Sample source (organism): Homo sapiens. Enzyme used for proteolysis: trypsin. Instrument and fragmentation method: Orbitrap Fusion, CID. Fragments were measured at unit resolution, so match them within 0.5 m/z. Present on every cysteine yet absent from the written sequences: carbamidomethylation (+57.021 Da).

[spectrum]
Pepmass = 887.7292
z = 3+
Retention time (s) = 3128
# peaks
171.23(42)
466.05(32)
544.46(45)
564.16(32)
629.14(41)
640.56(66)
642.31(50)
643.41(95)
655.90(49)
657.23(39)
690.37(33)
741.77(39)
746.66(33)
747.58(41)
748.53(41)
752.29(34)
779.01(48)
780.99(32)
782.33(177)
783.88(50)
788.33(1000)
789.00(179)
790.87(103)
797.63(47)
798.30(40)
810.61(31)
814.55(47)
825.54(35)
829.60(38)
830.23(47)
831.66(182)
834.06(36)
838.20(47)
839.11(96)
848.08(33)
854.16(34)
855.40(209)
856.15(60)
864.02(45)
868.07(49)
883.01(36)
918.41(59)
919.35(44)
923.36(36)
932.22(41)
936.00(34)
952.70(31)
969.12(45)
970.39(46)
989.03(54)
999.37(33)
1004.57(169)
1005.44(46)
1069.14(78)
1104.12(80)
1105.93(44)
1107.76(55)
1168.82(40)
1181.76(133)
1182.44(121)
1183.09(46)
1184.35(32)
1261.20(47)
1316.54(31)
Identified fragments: 171.23 (b2) | 782.33 (y24-H2O^3) | 788.33 (y24^3) | 831.66 (y16^2) | 918.41 (y18^2) | 969.12 (y19^2) | 1004.57 (y20^2) | 1069.14 (y21^2) | 1181.76 (y24^2)
Top candidate: VAEPGAEATSSTGEESGSEHPPAVPMH
Confidence in the match: 90%
Not ruled out: none close
Formula: C110H169N31O44S; Calculated mass: 2660.1660 Da; Precursor mass error: -0.1 ppm; Matched intensity: 40%; Cleavages seen: 7 of 26; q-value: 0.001; Measured neutral mass: 2660.166 Da; Specificity: one end was not made by the enzyme; Order taken from the database: V1-A2, P4-A6, T12-H27